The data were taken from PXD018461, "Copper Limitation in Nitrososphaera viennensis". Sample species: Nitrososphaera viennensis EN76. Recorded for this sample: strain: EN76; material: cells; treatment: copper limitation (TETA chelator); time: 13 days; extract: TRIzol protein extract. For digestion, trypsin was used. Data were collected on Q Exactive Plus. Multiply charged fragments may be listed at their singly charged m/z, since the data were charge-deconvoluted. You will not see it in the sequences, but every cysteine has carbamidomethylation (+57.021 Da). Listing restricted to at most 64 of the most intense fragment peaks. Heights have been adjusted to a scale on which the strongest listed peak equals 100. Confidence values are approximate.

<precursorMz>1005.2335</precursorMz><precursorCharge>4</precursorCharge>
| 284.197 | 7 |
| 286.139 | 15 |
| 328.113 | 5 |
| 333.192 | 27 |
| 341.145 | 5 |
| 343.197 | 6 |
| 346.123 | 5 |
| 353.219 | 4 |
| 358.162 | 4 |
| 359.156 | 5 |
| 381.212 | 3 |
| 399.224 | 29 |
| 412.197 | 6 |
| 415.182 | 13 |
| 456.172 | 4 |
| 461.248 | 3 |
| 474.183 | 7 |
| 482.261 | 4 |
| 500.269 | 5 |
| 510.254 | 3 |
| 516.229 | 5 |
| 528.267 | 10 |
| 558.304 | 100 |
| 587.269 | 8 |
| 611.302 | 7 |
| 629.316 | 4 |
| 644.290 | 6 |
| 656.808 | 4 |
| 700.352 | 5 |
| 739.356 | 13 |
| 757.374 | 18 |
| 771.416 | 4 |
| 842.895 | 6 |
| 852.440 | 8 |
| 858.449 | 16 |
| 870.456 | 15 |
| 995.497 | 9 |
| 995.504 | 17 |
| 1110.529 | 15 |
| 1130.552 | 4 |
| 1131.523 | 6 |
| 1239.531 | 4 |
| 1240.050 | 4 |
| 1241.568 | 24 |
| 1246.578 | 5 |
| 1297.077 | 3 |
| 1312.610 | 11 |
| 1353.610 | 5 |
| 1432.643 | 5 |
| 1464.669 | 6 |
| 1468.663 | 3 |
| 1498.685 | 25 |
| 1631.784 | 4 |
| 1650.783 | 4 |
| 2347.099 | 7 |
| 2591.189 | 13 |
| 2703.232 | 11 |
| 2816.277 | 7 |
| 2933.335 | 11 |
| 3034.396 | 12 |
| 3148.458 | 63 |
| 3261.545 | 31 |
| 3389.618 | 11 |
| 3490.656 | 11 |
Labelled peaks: y2 = 333.192, y3 = 461.248, y4 = 558.304, y6 = 771.416, y7 = 858.449, y8 = 995.504, y9 = 1110.529, y10 = 1241.568, y11 = 1312.610, y11^2 = 656.808, y12 = 1498.685, y14^2 = 842.895, y19 = 2347.099, y27 = 3148.458, y28 = 3261.545, y29 = 3389.618, y30 = 3490.656, b3 = 284.197, b4 = 399.224, b5 = 528.267, b6 = 629.316, b7 = 757.374, b8 = 870.456, b4-18 = 381.212, b5-18 = 510.254, b6-18 = 611.302, b7-18 = 739.356, b8-18 = 852.440, a5 = 500.269, internal GLD = 286.139, internal DET-18 = 328.113, internal ETQ-18 = 341.145, internal TQI = 343.197, internal DET = 346.123, internal LDE = 358.162, internal ETQ = 359.156, internal PQW = 412.197, internal GLDE = 415.182, internal DETQ = 474.183
First choice: LGLDETQILTAAQMADRLDYDSVWAMDHSNVPQWK [firm, 99%]
Modified residues: none | Chemical formula: C176H269N47O57S2 | Theoretical neutral mass: 4016.9037 Da | Mass error: +0.3 ppm | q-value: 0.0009 | Protein: Luciferase-like monooxygenase family protein (NVIE_015060, A0A060HKE5) | Species: Nitrososphaera viennensis | Observed mass: 4016.905 Da | Stretches of unproven order: L1-L3, L9-D16, R17-D21, S22-V23, N30-V31, W34-K35